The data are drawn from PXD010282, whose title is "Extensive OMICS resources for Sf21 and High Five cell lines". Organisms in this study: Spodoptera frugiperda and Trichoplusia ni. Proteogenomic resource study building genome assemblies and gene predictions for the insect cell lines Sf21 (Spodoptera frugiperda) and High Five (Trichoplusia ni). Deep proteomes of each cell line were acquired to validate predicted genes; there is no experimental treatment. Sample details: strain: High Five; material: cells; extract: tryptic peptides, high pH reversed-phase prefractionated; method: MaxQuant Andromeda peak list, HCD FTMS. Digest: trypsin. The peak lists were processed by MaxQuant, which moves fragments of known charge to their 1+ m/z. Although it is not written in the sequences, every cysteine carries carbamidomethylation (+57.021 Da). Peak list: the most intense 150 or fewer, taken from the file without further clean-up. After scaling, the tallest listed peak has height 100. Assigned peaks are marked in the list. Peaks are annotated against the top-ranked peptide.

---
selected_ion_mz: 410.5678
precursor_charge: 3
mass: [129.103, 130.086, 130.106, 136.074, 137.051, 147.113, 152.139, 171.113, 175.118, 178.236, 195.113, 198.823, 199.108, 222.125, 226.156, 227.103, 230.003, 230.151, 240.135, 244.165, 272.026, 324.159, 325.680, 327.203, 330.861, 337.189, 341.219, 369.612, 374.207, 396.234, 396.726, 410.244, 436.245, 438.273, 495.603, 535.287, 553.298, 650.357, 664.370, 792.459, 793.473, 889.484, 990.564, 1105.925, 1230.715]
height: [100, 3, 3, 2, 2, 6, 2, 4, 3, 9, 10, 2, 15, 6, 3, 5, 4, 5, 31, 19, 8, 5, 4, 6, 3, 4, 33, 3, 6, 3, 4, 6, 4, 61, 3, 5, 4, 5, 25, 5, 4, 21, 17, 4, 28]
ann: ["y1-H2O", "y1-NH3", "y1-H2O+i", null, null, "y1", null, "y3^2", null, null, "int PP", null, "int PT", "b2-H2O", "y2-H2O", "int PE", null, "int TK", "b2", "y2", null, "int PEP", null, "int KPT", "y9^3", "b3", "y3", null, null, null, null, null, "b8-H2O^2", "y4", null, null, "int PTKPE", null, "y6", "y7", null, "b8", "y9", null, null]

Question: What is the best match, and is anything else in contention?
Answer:
1) (pyro)-QKPTKPEPPPK (confidence 0.99)